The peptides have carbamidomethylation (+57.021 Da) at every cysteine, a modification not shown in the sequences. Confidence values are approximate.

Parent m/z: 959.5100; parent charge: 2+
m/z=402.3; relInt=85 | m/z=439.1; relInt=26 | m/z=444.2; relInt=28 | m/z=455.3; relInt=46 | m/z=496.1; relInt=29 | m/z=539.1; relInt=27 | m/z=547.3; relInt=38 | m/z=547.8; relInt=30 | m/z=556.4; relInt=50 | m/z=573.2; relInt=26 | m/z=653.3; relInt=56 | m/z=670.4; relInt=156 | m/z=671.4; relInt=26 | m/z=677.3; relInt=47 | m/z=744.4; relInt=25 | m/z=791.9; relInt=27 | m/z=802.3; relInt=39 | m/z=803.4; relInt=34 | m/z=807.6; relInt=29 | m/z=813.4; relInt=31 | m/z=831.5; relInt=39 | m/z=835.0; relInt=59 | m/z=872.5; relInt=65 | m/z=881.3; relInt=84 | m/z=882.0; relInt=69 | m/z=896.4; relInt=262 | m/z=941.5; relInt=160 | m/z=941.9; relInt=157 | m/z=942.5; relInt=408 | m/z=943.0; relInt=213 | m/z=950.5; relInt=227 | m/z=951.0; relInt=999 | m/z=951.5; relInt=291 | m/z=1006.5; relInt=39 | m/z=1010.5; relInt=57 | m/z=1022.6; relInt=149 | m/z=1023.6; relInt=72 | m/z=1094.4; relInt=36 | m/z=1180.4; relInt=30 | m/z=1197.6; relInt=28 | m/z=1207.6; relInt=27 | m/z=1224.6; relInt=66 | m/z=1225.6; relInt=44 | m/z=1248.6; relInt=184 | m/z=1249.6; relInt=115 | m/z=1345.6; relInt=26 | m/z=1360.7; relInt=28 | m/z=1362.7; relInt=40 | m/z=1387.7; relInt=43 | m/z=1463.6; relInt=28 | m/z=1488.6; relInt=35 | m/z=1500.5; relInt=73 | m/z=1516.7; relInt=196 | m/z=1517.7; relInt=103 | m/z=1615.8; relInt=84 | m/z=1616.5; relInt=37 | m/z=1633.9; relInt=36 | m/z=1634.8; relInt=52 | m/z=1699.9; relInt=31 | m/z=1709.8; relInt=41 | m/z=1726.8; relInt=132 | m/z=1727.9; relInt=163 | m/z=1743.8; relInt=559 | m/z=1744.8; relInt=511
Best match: RQAVTNPENTIYEVKR
Estimated confidence: very high
Modified residues: none; Elemental formula: C82H136N26O27; Error: -0.7 ppm; Bond coverage: 13 of 15; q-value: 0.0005; From protein: Chaperone protein DnaK (dnaK, A0A1E7YMD0); Protein positions: 56-71; Organism: Acidithiobacillus caldus; Order not shown by the fragments: A3-V4, P7-E8
Interpreted peaks: b15 (1743.8), b15 iso1 (1744.8), parent-NH3++ (951.5), b8 (896.4), parent-H2O++ (950.5), b13 (1516.7), y10 (1248.6), b15-NH3 iso1 (1727.9), b6 (670.4), y8 (1022.6), b15-NH3 (1726.8), y10 iso1 (1249.6), b13 iso1 (1517.7), y3 (402.3), b14 (1615.8), y15++ (881.3), y8 iso1 (1023.6), b11 (1224.6), b9 (1010.5), b6-NH3 (653.3), b5 (556.4), y5-NH3 (677.3), b4 (455.3), b11 iso1 (1225.6), b12 (1387.7), y11 (1362.7), b10-NH3 (1094.4), y14 (1633.9), y6 (807.6), y12 (1463.6), b11-NH3 (1207.6), b5-NH3 (539.1), b6 iso1 (671.4), y11-NH3 (1345.6)

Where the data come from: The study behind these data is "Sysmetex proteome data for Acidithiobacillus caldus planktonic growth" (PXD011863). The sample under study is from Acidithiobacillus caldus. The sample: material: planktonic cells. Proteins were cut into peptides with trypsin. The instrument used was LTQ Orbitrap Elite. Low-resolution MS/MS; allow 0.5 m/z on fragment masses.